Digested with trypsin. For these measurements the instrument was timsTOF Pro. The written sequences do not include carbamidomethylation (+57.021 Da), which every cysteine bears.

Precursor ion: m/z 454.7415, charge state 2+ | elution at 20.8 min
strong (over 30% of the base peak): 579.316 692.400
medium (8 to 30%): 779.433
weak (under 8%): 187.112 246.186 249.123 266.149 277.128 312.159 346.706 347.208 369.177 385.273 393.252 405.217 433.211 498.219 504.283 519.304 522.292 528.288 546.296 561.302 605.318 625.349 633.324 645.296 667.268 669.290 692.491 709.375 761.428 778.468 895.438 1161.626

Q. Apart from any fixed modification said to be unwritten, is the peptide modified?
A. No modification to report.

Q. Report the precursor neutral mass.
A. M = (m/z − 1.00728) × 2 = 907.468 Da.

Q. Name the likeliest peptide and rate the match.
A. ESLGEFVK [99%]

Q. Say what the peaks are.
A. 246.19 (y2), 312.16 (b3-18), 346.71 (y6^2), 369.18 (b4-18), 393.25 (y3), 433.21 (GEFV internal), 498.22 (b5-18), 504.28 (y4-18), 522.29 (y4), 561.30 (y5-18), 579.32 (y5), 645.30 (b6-18), 692.40 (y6), 761.43 (y7-18), 779.43 (y7)

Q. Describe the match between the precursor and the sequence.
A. Error +3.7 ppm vs. calculated m/z 454.7398.

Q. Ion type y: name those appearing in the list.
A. y2, y3, y4, y5, y6 and y7.